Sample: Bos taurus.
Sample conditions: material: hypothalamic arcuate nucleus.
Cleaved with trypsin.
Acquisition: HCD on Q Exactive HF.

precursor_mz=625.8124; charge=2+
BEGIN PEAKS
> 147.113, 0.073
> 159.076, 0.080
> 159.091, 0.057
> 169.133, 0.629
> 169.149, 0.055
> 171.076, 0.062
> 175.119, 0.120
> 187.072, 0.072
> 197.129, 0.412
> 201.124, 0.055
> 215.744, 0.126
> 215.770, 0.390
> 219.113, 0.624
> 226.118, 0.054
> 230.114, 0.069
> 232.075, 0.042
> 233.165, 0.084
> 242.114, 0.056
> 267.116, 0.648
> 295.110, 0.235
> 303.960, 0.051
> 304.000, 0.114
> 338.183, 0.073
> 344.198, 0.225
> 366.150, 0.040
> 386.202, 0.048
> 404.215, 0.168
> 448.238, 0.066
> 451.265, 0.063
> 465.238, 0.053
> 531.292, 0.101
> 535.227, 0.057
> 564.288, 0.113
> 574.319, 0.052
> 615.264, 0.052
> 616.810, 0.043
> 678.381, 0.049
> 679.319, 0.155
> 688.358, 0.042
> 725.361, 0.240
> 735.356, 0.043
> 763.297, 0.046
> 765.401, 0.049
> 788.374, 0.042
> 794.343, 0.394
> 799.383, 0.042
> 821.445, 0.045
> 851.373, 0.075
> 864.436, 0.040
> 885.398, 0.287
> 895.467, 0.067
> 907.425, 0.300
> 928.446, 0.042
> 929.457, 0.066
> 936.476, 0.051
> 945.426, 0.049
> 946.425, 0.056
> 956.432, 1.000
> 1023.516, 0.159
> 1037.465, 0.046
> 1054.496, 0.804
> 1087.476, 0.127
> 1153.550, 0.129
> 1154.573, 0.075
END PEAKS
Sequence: PVFIDDANFGR, 99%
Monoisotopic mass: 1249.6091 Da
Precursor error: +0.9 ppm
Share of listed intensity explained: 33%
Cleavages seen: 6 of 10
Protein: Calcium voltage-gated channel auxiliary subunit alpha2delta 1 (CACNA2D1, A0AAA9TH89)
Organism: Bos taurus
Fragment assignments:
BEGIN PEAKS
> 147.113, 0.073 (?)
> 159.076, 0.080 (?)
> 159.091, 0.057 (?)
> 169.133, 0.629 (a2)
> 169.149, 0.055 (?)
> 171.076, 0.062 (?)
> 175.119, 0.120 (y1)
> 187.072, 0.072 (?)
> 197.129, 0.412 (b2)
> 201.124, 0.055 (?)
> 215.744, 0.126 (?)
> 215.770, 0.390 (?)
> 219.113, 0.624 (?)
> 226.118, 0.054 (?)
> 230.114, 0.069 (?)
> 232.075, 0.042 (?)
> 233.165, 0.084 (?)
> 242.114, 0.056 (?)
> 267.116, 0.648 (?)
> 295.110, 0.235 (?)
> 303.960, 0.051 (?)
> 304.000, 0.114 (?)
> 338.183, 0.073 (?)
> 344.198, 0.225 (b3)
> 366.150, 0.040 (?)
> 386.202, 0.048 (?)
> 404.215, 0.168 (?)
> 448.238, 0.066 (?)
> 451.265, 0.063 (?)
> 465.238, 0.053 (?)
> 531.292, 0.101 (?)
> 535.227, 0.057 (?)
> 564.288, 0.113 (y5)
> 574.319, 0.052 (?)
> 615.264, 0.052 (?)
> 616.810, 0.043 (precursor-H2O(2+))
> 678.381, 0.049 (?)
> 679.319, 0.155 (y6)
> 688.358, 0.042 (?)
> 725.361, 0.240 (?)
> 735.356, 0.043 (?)
> 763.297, 0.046 (?)
> 765.401, 0.049 (?)
> 788.374, 0.042 (?)
> 794.343, 0.394 (y7)
> 799.383, 0.042 (?)
> 821.445, 0.045 (?)
> 851.373, 0.075 (?)
> 864.436, 0.040 (?)
> 885.398, 0.287 (?)
> 895.467, 0.067 (?)
> 907.425, 0.300 (y8)
> 928.446, 0.042 (?)
> 929.457, 0.066 (?)
> 936.476, 0.051 (?)
> 945.426, 0.049 (?)
> 946.425, 0.056 (?)
> 956.432, 1.000 (?)
> 1023.516, 0.159 (?)
> 1037.465, 0.046 (y9-NH3)
> 1054.496, 0.804 (y9)
> 1087.476, 0.127 (?)
> 1153.550, 0.129 (?)
> 1154.573, 0.075 (?)
END PEAKS